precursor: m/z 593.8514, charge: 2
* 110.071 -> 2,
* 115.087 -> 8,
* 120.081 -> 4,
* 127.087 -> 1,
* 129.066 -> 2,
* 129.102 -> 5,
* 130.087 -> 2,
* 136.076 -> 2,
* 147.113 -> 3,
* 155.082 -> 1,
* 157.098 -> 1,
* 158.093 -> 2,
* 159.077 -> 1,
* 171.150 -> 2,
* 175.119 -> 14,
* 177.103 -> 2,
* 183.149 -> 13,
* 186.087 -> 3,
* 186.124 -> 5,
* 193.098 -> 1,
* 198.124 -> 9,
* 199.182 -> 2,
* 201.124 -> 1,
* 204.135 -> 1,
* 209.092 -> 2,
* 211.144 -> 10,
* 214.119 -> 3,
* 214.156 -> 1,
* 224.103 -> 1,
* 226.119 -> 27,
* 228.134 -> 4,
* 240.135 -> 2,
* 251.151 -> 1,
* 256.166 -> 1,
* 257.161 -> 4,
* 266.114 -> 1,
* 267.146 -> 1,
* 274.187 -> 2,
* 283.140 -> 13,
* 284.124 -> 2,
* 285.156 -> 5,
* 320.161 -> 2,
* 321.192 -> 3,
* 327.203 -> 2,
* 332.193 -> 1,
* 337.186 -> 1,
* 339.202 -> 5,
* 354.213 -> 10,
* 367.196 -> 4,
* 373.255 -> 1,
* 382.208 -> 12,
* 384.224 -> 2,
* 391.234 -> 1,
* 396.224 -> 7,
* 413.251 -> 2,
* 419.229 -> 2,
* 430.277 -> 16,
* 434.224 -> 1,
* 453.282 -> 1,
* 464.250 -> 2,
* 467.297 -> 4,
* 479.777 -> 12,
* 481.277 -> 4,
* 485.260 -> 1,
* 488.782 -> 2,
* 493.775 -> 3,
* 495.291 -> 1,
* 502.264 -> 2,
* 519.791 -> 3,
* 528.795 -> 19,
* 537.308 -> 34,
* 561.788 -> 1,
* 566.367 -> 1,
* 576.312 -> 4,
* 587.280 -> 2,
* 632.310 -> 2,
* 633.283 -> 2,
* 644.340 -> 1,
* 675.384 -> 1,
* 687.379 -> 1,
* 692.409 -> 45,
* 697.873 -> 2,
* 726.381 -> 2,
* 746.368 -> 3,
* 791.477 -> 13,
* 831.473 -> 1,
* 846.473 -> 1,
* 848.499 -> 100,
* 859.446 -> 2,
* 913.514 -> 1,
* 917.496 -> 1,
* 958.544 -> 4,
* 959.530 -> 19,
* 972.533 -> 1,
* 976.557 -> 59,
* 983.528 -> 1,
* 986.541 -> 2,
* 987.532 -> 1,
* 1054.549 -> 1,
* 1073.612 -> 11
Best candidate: LPQGVVYGVVR [0.99]
Chemical formula: C55H91N15O14 | Monoisotopic mass: 1185.6870 Da | Mass error: +1.1 ppm | Bonds covered: 9 of 10 | Protein: Myocardial zonula adherens protein (MYZAP, P0CAP1) | Position in protein: 67-77 | Protein's organism: Homo sapiens | Observed mass: 1185.688 Da
Peak identities:
- 129.102: int(GV-CO)
- 136.076: Imm-Y
- 157.098: int(GV)
- 158.093: y1-NH3
- 175.119: y1
- 183.149: a2
- 186.087: int(QG)
- 198.124: int(PQ-CO)
- 211.144: b2
- 226.119: int(PQ)
- 256.166: int(GVV)
- 257.161: y2-NH3
- 274.187: y2
- 283.140: int(PQG)
- 285.156: int(QGV)
- 320.161: int(VYG)
- 321.192: b3-H2O
- 339.202: b3
- 373.255: y3
- 382.208: int(PQGV)
- 384.224: int(QGVV)
- 396.224: b4
- 413.251: y4-NH3
- 419.229: int(GVVY)
- 430.277: y4
- 467.297: a5
- 481.277: int(PQGVV)
- 488.782: y9^2
- 495.291: b5
- 528.795: y10-NH3^2
- 537.308: y10^2
- 576.312: y5-NH3
- 644.340: int(PQGVVY)
- 675.384: y6-NH3
- 692.409: y6
- 791.477: y7
- 831.473: y8-NH3
- 848.499: y8
- 913.514: b9
- 959.530: y9-NH3
- 976.557: y9
- 1073.612: y10

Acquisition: The biological material was derived from Homo sapiens. Experimental condition: clinical group: histologically normal; time: adult; material: urinary bladder; extract: SDS-PAGE gel protein fractionation; method: gel fractionation, LTQ Orbitrap Elite; fraction: 13. Enzyme used for proteolysis: trypsin. The experiment used HCD for fragmentation.